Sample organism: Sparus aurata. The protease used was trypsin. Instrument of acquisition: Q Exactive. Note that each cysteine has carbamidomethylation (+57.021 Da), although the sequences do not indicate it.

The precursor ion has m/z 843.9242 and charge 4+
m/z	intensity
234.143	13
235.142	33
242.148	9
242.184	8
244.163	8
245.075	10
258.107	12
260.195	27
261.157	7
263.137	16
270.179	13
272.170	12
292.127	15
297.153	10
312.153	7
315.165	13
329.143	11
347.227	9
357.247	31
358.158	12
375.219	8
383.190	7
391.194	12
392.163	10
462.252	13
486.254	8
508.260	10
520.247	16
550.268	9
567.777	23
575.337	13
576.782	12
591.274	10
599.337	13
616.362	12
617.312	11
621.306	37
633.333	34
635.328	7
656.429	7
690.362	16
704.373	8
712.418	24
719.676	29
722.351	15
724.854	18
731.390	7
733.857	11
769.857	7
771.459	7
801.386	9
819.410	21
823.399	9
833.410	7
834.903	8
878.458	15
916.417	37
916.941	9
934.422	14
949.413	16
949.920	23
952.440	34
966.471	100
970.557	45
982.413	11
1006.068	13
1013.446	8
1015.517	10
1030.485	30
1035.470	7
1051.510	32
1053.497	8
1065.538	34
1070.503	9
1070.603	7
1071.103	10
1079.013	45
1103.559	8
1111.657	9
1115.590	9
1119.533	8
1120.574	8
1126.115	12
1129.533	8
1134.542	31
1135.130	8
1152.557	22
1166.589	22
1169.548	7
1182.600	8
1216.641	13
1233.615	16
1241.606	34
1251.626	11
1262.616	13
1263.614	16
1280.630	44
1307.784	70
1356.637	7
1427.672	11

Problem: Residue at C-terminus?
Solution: Lysine, symbol K.

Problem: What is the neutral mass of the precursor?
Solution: 3371.668 Da, obtained as 4 × (m/z − 1.00728).

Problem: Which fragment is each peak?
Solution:
260.20  y2
375.22  y3
616.36  y5
731.39  y6
878.46  y7
1015.52  y8
508.26  y8++
1241.61  y10
621.31  y10++
1356.64  y11
1427.67  y12
834.90  y14++
1030.49  y17++
1079.01  y18++
719.68  y18+++
1129.53  y19++
242.18  b2
486.25  b4
599.34  b5
712.42  b6
1115.59  b10
1216.64  b11
769.86  y13-NH3++
1070.50  y18-NH3++
358.16  int DEL
392.16  int PMY

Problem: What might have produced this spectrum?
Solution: LKDELISTTNTPPMYLQADPEHFDLQDLK, 99%

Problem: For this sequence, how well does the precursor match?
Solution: Theory gives m/z 843.9222; the error is then +2.4 ppm.

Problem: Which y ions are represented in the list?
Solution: y2, y3, y5, y6, y7, y8, y10, y11, y12, y14, y17, y18 and y19.